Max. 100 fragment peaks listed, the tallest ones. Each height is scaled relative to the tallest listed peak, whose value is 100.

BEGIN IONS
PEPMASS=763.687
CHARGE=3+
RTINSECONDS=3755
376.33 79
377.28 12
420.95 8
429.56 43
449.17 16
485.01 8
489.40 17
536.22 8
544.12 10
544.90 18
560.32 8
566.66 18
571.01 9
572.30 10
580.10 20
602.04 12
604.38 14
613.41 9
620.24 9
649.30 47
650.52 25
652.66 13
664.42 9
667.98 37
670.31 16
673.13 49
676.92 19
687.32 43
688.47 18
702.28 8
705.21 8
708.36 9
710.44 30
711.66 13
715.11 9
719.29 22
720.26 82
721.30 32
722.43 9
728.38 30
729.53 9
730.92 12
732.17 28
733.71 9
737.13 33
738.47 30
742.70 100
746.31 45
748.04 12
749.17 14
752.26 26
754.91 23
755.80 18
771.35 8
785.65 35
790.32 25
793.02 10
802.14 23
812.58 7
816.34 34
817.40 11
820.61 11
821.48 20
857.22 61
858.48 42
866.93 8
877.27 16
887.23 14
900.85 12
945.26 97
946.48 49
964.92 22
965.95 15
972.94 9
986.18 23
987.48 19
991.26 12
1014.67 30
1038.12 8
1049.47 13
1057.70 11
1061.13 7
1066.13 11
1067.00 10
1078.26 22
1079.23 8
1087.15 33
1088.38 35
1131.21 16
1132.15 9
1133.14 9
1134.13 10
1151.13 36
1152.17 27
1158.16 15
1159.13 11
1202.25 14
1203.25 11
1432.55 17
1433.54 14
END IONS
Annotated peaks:
489.40,y4
649.30,y5 +C[Carbamidomethyl]
720.26,y6 +A
857.22,y7 +H
986.18,y8 +E
673.13,y11++ +WAT
737.13,y12++ +E
802.14,y13++ +E
972.94,y16++ +NLD
572.30,b3 +[TMT6plex]-DNL
687.32,b4 +D
816.34,b5 +E
945.26,b6 +E
602.04,b8++ +WA
1432.55,b10 +TE
785.65,b11++ +H
900.85,b13++ +AC[Carbamidomethyl]
964.92,b14++ +Q
1014.67,b15++ +V
702.28,y6-H2O
544.12,y9++ or a3
688.47,b4 13C
721.30,y6 13C
817.40,b5 13C
1433.54,b10 13C
Candidates, best first:
* [TMT6plex]-DNLDEEWATEHAC[Carbamidomethyl]QVSR 0.99
Modified residues: a TMT 6/10/11-plex tag on the N-terminus and carbamidomethylation on C13
Molecular formula: C92[13C]4H146N27[15N]O35S
Calculated mass: 2288.0331 Da
Share of listed intensity explained: 34%
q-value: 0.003
Species: Homo sapiens

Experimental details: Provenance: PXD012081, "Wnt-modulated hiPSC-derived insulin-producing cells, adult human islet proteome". The sample originates from Homo sapiens. Experimental condition: run type: fraction series; material: hiPSC-derived pancreatic endocrine cells and adult pancreatic islets (mixed in TMT pool); extract: basic pH reversed-phase peptide fraction. Proteins were digested with trypsin. Instrument used: Orbitrap Fusion. Fragmentation used: CID. Expect fragment mass errors of up to 0.5 m/z.